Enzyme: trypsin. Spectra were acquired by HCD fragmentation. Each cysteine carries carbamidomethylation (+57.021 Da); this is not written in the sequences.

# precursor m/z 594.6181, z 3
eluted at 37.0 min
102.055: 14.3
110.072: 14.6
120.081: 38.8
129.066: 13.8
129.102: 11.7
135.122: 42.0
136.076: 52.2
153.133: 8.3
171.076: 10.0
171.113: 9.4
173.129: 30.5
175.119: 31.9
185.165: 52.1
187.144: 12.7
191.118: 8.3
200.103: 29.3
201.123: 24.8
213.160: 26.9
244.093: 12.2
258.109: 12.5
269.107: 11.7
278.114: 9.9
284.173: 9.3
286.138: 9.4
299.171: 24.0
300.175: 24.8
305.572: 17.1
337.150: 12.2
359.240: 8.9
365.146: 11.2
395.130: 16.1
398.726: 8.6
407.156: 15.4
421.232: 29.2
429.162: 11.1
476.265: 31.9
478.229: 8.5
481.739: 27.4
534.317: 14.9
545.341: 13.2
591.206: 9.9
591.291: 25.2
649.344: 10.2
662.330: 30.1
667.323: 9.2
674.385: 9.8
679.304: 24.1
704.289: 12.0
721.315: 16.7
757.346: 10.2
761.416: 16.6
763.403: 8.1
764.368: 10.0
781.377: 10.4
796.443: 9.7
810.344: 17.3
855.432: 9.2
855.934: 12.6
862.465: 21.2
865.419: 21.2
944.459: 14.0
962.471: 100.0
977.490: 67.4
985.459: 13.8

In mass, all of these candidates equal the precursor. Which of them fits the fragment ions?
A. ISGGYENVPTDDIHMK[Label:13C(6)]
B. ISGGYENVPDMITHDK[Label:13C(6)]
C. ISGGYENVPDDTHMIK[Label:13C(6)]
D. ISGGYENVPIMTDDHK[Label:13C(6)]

A, peptide ISGGYENVPTDDIHMK[Label:13C(6)]. Totals of matched b and y ions: 12 for A, 7 for B, 8 for C and 7 for D.

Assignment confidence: 0.99
Peak labels: 153.133 -> y1 | 284.173 -> y2 | 421.232 -> y3 | 534.317 -> y4 | 649.344 -> y5 | 764.368 -> y6 | 865.419 -> y7 | 962.471 -> y8 | 481.739 -> y8 2+ | 201.123 -> b2 | 478.229 -> b5 | 721.315 -> b7 | 135.122 -> y1-H2O | 944.459 -> y8-H2O | 704.289 -> b7-NH3 | 173.129 -> a2 | 278.114 -> int GGY | 365.146 -> int SGGY | 407.156 -> int YEN | 429.162 -> int PTDD | 679.304 -> int PTDDIH | 102.055 -> E immonium | 110.072 -> H immonium | 136.076 -> Y immonium